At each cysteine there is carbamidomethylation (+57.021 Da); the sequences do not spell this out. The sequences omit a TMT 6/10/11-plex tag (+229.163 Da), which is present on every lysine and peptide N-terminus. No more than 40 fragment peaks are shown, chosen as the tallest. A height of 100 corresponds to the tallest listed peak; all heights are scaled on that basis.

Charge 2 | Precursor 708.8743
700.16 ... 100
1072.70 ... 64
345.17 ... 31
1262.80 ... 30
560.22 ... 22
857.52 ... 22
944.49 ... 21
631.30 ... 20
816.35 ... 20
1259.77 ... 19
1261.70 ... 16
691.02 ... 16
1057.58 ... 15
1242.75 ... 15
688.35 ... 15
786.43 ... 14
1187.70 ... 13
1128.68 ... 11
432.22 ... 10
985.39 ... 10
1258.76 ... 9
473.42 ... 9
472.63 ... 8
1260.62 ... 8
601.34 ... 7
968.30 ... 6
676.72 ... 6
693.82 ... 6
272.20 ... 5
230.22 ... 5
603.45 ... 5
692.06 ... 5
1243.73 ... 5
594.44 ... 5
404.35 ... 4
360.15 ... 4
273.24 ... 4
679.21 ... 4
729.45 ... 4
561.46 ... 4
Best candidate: DSQAGQQLANR [99%]
Explained intensity: 73% | Protein match: Hyaluronan/mRNA-binding protein domain-containing protein (PAPYR_10430, A0ABQ8U5Z8) | Taxon: Paratrimastix pyriformis | Neutral mass: 1415.734 Da | Specificity: one end was not made by the enzyme | Order not shown by the fragments: none
Assigned peaks: 360.15 y3; 473.42 y4; 601.34 y5; 729.45 y6; 786.43 y7; 857.52 y8; 985.39 y9; 1072.70 y10; 345.17 b1; 432.22 b2; 560.22 b3; 631.30 b4; 688.35 b5; 816.35 b6; 944.49 b7; 1057.58 b8; 1128.68 b9; 1242.75 b10; 272.20 y2-NH3; 404.35 a2; 603.45 a4; 700.16 prec-H2O++; 1243.73 b10 isotope

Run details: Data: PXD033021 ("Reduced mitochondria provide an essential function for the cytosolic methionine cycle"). Sample organism: Paratrimastix pyriformis. Sample conditions: material: cells; tmt channels: differential centrifugation subcellular fractions (LOPIT). Protease used: trypsin. Tandem mass spectra were obtained on Orbitrap Fusion by means of CID fragmentation. Expect fragment mass errors of up to 0.5 m/z.